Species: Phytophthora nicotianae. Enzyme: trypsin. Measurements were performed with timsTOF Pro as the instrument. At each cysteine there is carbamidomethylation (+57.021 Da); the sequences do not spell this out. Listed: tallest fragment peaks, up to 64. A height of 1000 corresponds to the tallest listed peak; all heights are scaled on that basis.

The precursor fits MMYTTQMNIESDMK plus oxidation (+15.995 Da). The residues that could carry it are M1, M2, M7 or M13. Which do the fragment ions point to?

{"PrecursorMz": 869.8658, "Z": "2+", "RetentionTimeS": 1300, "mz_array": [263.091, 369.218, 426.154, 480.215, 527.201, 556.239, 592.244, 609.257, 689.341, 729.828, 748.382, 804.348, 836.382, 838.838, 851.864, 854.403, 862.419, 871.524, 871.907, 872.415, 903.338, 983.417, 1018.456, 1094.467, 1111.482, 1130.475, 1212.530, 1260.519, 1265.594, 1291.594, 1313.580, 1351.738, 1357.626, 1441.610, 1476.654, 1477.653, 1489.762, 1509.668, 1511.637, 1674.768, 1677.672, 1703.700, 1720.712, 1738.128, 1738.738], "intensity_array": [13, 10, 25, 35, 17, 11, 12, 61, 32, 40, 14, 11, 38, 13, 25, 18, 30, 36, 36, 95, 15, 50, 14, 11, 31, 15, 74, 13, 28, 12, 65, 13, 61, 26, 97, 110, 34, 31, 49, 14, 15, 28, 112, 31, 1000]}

Putting the modification on M7 matches y10 at 1212.530, y11 at 1313.580 and y12 at 1476.654; putting it on M2 does not. There is a fit between y10 at 1212.530, y11 at 1313.580 and y12 at 1476.654 and M7, and none between y10 at 1212.530, y11 at 1313.580 and y12 at 1476.654 and M1. Looking at y4 at 480.215, y5 at 609.257 and y7 at 836.382, the match is with M7, not with M13. The site turns out to be M7: MMYTTQM(ox)NIESDMK.

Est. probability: 99%
Peak assignments:
mz,ion
263.09,b2
426.15,b3
480.22,y4
527.20,b4
556.24,y9²⁺
609.26,y5
729.83,y12-H2O²⁺
804.35,y13²⁺
836.38,y7
903.34,b7
983.42,y8
1094.47,y9-NH3
1111.48,y9
1130.48,b9
1212.53,y10
1313.58,y11
1476.65,y12
1477.65,y12+i